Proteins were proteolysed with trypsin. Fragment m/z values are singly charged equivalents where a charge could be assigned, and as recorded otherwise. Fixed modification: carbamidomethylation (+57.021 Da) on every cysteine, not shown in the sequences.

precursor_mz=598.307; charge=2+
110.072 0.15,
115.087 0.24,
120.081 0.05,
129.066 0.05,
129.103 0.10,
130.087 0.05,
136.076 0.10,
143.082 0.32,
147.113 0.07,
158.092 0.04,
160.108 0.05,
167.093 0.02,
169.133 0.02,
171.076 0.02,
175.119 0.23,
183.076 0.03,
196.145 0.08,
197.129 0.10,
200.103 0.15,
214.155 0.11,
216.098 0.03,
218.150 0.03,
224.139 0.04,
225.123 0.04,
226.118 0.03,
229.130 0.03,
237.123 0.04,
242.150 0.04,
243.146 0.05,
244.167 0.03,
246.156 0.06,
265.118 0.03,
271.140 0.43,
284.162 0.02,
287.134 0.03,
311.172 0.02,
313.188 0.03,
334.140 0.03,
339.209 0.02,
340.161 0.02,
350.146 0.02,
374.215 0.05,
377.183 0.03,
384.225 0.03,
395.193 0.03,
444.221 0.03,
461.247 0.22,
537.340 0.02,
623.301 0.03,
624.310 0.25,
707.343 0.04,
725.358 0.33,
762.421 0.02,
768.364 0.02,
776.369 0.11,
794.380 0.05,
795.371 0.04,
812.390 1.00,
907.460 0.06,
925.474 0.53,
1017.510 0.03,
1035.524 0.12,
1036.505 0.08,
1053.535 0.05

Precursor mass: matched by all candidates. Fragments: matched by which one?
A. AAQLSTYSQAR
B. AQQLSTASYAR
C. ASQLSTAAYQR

Answer: A
Counting the matched b and y ions gives 12 for A, 3 for B and 2 for C.

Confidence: firm
Peaks accounted for: 812.390 is y7 | 925.474 is y8 | 271.140 is b3 | 725.358 is y6 | 143.082 is b2 | 624.310 is y5 | 115.087 is a2 | 175.119 is y1 | 461.247 is y4 | 200.103 is internal-AQ | 1035.524 is y9-H2O | 214.155 is internal-QL-CO | 136.076 is immonium Y | 1036.505 is y9-NH3 | 246.156 is y2 | 907.460 is y8-H2O | 1053.535 is y9 | 794.380 is y7-H2O | 374.215 is y3 | 243.146 is a3 | 242.150 is internal-QL | 237.123 is internal-TY-CO | 795.371 is y7-NH3 | 158.092 is y1-NH3 | 707.343 is y6-H2O | 444.221 is y4-NH3 | 229.130 is y2-NH3 | 384.225 is b4 | 265.118 is internal-TY | 287.134 is internal-SQA | 216.098 is internal-SQ | 313.188 is internal-AQL